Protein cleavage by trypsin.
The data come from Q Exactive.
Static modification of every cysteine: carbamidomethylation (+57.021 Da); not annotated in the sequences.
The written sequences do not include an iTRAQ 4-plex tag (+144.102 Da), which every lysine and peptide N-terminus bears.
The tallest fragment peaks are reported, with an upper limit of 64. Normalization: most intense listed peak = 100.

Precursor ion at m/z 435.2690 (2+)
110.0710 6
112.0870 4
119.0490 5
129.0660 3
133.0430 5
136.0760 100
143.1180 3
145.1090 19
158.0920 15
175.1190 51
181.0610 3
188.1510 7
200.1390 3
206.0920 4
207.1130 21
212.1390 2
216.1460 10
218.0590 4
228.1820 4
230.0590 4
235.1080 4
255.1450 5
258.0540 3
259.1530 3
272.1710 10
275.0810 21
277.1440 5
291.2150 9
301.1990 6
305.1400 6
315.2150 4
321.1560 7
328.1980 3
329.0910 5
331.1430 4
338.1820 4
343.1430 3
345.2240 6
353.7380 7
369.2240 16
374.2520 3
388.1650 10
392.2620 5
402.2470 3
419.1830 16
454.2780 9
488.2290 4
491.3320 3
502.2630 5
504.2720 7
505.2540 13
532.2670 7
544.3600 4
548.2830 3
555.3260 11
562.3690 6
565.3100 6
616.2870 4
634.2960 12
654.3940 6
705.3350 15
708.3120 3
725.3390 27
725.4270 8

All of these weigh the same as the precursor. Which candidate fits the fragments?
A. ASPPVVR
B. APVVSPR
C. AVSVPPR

The answer is C, AVSVPPR.

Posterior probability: 99%
Peaks accounted for:
y1	175.1190
cleaved tag	145.1090
y3	369.2240
y1-NH3	158.0920
y5	555.3260
b1	216.1460
y2	272.1710
a1	188.1510
y6	654.3940
y2-NH3	255.1450
b2	315.2150
imm R-NH3	112.0870
a3	374.2520
b3	402.2470